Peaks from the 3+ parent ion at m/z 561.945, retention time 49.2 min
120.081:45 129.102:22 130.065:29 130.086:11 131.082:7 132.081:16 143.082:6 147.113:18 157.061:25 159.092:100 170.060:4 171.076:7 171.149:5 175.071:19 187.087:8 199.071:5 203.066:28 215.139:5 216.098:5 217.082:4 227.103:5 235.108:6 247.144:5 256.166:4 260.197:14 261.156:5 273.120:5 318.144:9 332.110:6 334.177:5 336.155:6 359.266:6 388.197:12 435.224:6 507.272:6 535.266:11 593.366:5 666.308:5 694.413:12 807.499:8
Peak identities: y1 +K = 147.113, y2 +L = 260.197, y3 +V = 359.266, y5 +SF = 593.366, y6 +T = 694.413, y7 +L = 807.499, b2 +SD = 203.066, b3 +E = 332.110, y1-H2O = 129.102, y1-NH3 = 130.086, a2 = 175.071, internal-ES-H2O = 199.071, internal-LT = 215.139, internal-NT = 216.098, internal-ES = 217.082, internal-SF = 235.108, internal-FV = 247.144, internal-GNT = 273.120, internal-TSF-H2O = 318.144, internal-SFV = 334.177, internal-TSF = 336.155, internal-TSFV = 435.224, F immonium = 120.081, W immonium = 159.092
Match: SDESGNTWLTSFVLK (99%)
Share of listed intensity explained: 70%
Bond coverage: 8 of 14
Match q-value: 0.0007
Observed mass: 1682.813 Da
Stretches of unproven order: S1-D2, S4-W8, S11-F12

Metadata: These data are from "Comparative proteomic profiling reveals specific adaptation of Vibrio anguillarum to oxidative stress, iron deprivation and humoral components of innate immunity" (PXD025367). Experimental condition: organism: Vibrio anguillarum. The protein sample was treated with trypsin for digestion. Spectra were acquired by HCD fragmentation; the instrument was Q Exactive.